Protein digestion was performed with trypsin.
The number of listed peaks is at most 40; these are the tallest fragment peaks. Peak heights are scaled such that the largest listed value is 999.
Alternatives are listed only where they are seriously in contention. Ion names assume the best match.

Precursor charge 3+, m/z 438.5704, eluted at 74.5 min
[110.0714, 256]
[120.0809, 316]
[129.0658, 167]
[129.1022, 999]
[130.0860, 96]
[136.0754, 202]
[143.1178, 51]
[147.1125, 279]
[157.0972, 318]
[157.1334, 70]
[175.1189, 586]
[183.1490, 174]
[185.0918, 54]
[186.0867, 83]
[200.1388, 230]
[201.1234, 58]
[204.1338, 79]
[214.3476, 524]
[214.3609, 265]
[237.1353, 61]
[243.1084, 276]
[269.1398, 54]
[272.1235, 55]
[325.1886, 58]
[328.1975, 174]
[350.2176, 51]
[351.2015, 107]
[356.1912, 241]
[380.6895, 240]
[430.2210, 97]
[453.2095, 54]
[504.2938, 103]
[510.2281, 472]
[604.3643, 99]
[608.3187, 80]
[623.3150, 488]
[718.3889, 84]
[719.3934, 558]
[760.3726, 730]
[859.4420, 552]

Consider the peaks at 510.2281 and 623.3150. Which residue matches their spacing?
The residue mass of leucine or isoleucine (L/I) is 113.0841, which matches the gap of 113.0869.

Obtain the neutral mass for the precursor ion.
The calculation (m/z − 1.00728) × 3 returns 1312.689 Da.

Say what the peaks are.
175.1189 [y1], 453.2095 [y3], 510.2281 [y4], 623.3150 [y5], 760.3726 [y6], 380.6895 [y6++], 859.4420 [y7], 430.2210 [y7++], 157.0972 [b2], 129.1022 [a2], 200.1388 [a3], 129.0658 [int(GA)], 186.0867 [int(AN)], 237.1353 [int(VH)], 243.1084 [int(GAN)], 350.2176 [int(IVH)], 356.1912 [int(GANI)], 110.0714 [imm(H)], 136.0754 [imm(Y)]

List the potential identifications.
VGANIVHIGYDR
P(correct): 99%
Runners-up: none